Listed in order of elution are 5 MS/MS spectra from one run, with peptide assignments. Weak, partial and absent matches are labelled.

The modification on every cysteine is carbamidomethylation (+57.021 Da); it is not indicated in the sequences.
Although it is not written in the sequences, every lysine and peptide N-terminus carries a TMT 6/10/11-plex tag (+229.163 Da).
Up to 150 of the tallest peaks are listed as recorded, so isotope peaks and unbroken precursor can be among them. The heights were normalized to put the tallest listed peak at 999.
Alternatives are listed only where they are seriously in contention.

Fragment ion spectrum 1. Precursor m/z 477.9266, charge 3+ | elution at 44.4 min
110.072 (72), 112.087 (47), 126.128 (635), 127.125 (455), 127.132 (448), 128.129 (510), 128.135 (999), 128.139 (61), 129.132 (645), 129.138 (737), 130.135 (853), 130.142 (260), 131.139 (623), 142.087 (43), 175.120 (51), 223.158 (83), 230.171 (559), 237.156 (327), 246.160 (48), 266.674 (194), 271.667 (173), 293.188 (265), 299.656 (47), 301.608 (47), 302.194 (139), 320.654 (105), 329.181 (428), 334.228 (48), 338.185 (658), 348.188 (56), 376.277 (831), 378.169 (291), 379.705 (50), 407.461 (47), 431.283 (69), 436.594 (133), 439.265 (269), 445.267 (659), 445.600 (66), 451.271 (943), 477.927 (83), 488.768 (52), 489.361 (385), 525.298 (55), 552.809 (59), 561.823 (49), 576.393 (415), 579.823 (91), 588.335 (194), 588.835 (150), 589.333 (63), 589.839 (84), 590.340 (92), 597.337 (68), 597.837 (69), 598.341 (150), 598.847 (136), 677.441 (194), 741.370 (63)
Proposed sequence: SRS[Phospho]DTSLK - 80%; or S[Phospho]RSDTSLK - 20%
Neutral mass: 1430.758 Da
Assigned peaks for the first candidate: 112.087 imm R-NH3, 126.128 reporter ion, 127.125 reporter ion, 127.132 reporter ion, 128.129 reporter ion, 128.135 reporter ion, 128.139 reporter ion, 129.132 reporter ion, 129.138 reporter ion, 130.135 reporter ion, 130.142 reporter ion, 131.139 reporter ion, 230.171 tag ion, 237.156 b2++, 271.667 b3-H3PO4++, 320.654 b3++, 329.181 b4-H3PO4++, 376.277 y1+, 378.169 b4++, 379.705 b5-H3PO4++, 445.267 p-H3PO4+++, 445.600 p-H3PO4+++ 13C, 477.927 p+++, 489.361 y2+, 576.393 y3+, 677.441 y4+

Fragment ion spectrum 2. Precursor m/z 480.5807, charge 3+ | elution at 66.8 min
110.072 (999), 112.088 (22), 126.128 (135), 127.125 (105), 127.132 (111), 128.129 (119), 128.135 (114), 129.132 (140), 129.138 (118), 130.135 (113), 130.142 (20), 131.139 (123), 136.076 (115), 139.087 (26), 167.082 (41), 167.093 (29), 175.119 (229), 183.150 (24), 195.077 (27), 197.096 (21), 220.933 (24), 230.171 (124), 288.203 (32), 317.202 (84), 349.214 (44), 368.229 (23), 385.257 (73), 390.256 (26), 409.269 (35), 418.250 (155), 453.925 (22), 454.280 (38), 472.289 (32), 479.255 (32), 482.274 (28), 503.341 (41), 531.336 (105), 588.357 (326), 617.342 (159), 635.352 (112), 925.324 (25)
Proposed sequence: STLGHYS[Phospho]PLR - 95%
Modified residues: phosphorylation on S7; Mass error: +2.1 ppm; Share of listed intensity explained: 87%; Backbone bonds with an ion: 7 of 9; Neutral mass: 1438.720 Da
Assigned peaks: 110.072 imm H, 112.088 imm R-NH3, 126.128 reporter ion, 127.125 reporter ion, 127.132 reporter ion, 128.129 reporter ion, 128.135 reporter ion, 129.132 reporter ion, 129.138 reporter ion, 130.135 reporter ion, 130.142 reporter ion, 131.139 reporter ion, 136.076 imm Y, 175.119 y1+, 230.171 tag ion, 288.203 y2+, 317.202 b1+, 368.229 y3-NH3+, 385.257 y3+, 390.256 a2+, 418.250 b2+, 454.280 y4-H3PO4+, 503.341 a3+, 531.336 b3+, 588.357 b4+, 617.342 y5-H3PO4+

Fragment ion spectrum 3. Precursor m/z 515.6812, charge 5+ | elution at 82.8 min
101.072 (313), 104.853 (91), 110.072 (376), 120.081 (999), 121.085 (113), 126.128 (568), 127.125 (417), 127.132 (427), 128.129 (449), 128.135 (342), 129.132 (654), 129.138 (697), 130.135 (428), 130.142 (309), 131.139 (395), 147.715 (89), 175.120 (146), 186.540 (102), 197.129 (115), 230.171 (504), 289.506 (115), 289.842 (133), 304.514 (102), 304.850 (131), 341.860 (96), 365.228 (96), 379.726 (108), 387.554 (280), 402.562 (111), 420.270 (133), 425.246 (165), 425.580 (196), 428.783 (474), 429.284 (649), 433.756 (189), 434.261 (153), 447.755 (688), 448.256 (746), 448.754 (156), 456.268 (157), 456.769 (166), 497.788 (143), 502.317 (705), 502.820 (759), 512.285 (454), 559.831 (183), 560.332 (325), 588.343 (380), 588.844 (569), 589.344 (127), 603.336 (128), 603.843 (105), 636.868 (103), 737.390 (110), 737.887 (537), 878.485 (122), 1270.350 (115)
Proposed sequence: IEREHQIS[Phospho]PGDFPNLKR - 90%
Modified residues: phosphorylation on S8; Mass error: +6.8 ppm; Share of listed intensity explained: 66%; Backbone bonds with an ion: 7 of 16; Neutral mass: 2573.370 Da
Assigned peaks: 101.072 imm Q, 110.072 imm H, 120.081 imm F, 121.085 imm F 13C, 126.128 reporter ion, 127.125 reporter ion, 127.132 reporter ion, 128.129 reporter ion, 128.135 reporter ion, 129.132 reporter ion, 129.138 reporter ion, 130.135 reporter ion, 130.142 reporter ion, 131.139 reporter ion, 175.120 y1+, 230.171 tag ion, 420.270 y5-NH3++, 428.783 y5++, 447.755 b5++, 448.256 b5++ 13C, 448.754 b5++ 13C2, 502.317 y6++, 502.820 y6++ 13C, 559.831 y7++, 588.343 y8++, 636.868 y9++, 737.390 b11-H3PO4++

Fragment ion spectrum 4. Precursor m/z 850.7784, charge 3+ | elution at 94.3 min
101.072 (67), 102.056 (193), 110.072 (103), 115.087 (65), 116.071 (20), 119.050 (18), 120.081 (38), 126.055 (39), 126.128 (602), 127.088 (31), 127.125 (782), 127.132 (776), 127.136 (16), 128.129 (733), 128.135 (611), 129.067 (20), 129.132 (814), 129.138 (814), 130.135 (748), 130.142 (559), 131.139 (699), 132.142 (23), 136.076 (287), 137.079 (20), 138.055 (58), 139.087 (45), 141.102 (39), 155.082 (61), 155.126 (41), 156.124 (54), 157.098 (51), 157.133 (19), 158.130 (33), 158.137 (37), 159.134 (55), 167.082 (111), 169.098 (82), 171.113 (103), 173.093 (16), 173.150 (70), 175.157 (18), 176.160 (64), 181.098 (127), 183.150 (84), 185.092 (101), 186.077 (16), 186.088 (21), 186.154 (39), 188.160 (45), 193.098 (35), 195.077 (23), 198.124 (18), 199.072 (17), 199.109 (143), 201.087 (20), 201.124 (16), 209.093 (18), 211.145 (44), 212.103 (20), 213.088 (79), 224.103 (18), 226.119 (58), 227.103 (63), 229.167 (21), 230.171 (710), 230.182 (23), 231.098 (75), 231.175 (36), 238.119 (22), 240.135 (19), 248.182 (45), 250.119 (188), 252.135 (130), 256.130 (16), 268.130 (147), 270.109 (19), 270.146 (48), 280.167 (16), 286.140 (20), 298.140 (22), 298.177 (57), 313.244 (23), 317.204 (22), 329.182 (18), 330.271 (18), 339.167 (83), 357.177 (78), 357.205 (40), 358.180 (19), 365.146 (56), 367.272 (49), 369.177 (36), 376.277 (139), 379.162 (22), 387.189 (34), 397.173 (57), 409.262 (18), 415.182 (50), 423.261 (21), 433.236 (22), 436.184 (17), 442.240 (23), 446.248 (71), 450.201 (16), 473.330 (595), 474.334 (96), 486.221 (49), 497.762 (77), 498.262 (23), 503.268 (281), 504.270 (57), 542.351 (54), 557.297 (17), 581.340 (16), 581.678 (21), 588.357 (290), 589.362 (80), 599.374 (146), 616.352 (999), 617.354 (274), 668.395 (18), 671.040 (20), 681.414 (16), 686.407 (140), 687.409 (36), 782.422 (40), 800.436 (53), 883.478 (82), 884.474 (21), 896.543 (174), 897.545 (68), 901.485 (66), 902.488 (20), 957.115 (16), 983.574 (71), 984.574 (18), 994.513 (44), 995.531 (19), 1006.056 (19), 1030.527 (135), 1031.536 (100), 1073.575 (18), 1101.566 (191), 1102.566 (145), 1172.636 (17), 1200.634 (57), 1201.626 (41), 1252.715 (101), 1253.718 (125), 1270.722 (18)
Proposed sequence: SEGIPSTEAVPTASPLSGS[Phospho]PK - 99%
Modified residues: phosphorylation on S19; Mass error: +4.0 ppm; Share of listed intensity explained: 78%; Backbone bonds with an ion: 12 of 20; Neutral mass: 2549.313 Da
Assigned peaks: 102.056 imm E, 126.128 reporter ion, 127.125 reporter ion, 127.132 reporter ion, 127.136 reporter ion, 128.129 reporter ion, 128.135 reporter ion, 129.132 reporter ion, 129.138 reporter ion, 130.135 reporter ion, 130.142 reporter ion, 131.139 reporter ion, 132.142 reporter ion 13C, 230.171 tag ion, 231.175 tag ion 13C, 238.119 internal ASP-H2O, 252.135 internal PTA-H2O, 256.130 internal ASP, 268.130 internal PST-H2O, 270.146 internal PTA, 280.167 internal IPS-H2O, 286.140 internal PST, 298.177 internal IPS, 317.204 b1+, 357.177 internal PTAS, 358.180 internal PTAS 13C, 376.277 y1+, 415.182 internal PSTE, 446.248 b2+, 473.330 y2+, 474.334 y2+ 13C, 486.221 internal PSTEA, 497.762 y7++, 498.262 y7++ 13C, 503.268 b3+, 504.270 b3+ 13C, 542.351 y3-H3PO4+, 588.357 a4+, 589.362 a4+ 13C, 599.374 y4-H3PO4+, 616.352 b4+, 617.354 b4+ 13C, 686.407 y5-H3PO4+, 687.409 y5-H3PO4+ 13C, 782.422 b6-H2O+, 800.436 b6+, 883.478 b7-H2O+, 884.474 b7-H2O+ 13C, 896.543 y7-H3PO4+, 897.545 y7-H3PO4+ 13C, 901.485 b7+, 902.488 b7+ 13C, 983.574 y8-H3PO4+, 984.574 y8-H3PO4+ 13C, 994.513 y7+, 1030.527 b8+, 1031.536 b8+ 13C, 1073.575 a9+, 1101.566 b9+, 1102.566 b9+ 13C, 1172.636 a10+, 1200.634 b10+, 1252.715 y11-H3PO4+, 1253.718 y11-H3PO4+ 13C

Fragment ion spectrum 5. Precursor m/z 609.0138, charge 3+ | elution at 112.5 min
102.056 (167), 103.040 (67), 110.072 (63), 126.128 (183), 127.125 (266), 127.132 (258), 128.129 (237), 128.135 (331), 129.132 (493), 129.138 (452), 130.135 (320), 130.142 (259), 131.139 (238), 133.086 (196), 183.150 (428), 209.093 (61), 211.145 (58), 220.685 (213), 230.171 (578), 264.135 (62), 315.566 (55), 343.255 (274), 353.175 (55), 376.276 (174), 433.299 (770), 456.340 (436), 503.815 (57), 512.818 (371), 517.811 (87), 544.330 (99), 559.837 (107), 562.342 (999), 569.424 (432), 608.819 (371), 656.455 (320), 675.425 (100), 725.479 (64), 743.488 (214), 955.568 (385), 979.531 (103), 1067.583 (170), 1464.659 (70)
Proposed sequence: LLLSSET[Phospho]PIEGK - 99%
Modified residues: phosphorylation on T7; Mass error: +7.9 ppm; Share of listed intensity explained: 80%; Backbone bonds with an ion: 9 of 11; Neutral mass: 1824.020 Da
Assigned peaks: 102.056 imm E, 126.128 reporter ion, 127.125 reporter ion, 127.132 reporter ion, 128.129 reporter ion, 128.135 reporter ion, 129.132 reporter ion, 129.138 reporter ion, 130.135 reporter ion, 130.142 reporter ion, 131.139 reporter ion, 183.150 internal PI-CO, 211.145 internal PI, 230.171 tag ion, 343.255 b1+, 376.276 y1+, 433.299 y2+, 456.340 b2+, 544.330 y3-H2O+, 562.342 y3+, 569.424 b3+, 656.455 b4+, 675.425 y4+, 725.479 b5-H2O+, 743.488 b5+, 955.568 b7-H3PO4+

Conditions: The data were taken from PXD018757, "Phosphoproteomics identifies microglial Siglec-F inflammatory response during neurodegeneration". Sampled organism(s): Mus musculus. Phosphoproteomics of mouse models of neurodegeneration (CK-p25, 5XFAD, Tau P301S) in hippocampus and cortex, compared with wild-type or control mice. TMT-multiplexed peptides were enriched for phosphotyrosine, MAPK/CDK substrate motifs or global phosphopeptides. Experimental condition: method: TMT labelled, phosphopeptide enrichment, LC-MS/MS. Protease: trypsin. Dissociation method: HCD.